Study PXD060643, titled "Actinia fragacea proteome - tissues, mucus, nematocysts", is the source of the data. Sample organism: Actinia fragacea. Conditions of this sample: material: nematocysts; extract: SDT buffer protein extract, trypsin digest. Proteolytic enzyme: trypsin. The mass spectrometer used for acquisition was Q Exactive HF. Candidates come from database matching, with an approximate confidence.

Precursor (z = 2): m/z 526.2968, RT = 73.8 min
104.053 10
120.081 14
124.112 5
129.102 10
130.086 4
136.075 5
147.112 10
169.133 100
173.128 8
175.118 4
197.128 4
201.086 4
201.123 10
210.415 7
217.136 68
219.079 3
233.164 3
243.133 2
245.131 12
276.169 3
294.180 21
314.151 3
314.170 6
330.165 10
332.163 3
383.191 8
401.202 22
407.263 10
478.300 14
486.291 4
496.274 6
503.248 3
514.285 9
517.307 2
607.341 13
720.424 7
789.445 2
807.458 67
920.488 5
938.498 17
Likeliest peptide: LMSLEALFK - 0.99
Modified residues: none
Monoisotopic mass: 1050.5784 Da
From protein: Coronin (LOC116293970, A0A6P8HXL0)
Residues: 385-393
Neutral mass: 1050.579 Da
Fragment annotation: 104.053 is immonium M, 120.081 is immonium F, 129.102 is y1-18, 130.086 is y1-17, 147.112 is y1, 173.128 is int SL-28, 201.086 is int EA, 201.123 is int SL, 217.136 is a2, 219.079 is int MS, 243.133 is int LE, 245.131 is b2, 276.169 is y2-18, 294.180 is y2, 314.151 is b3-18, 314.170 is int LEA, 330.165 is int SLE, 332.163 is b3, 401.202 is int SLEA, 407.263 is y3, 478.300 is y4, 607.341 is y5, 720.424 is y6, 789.445 is y7-18, 807.458 is y7, 920.488 is y8-18, 938.498 is y8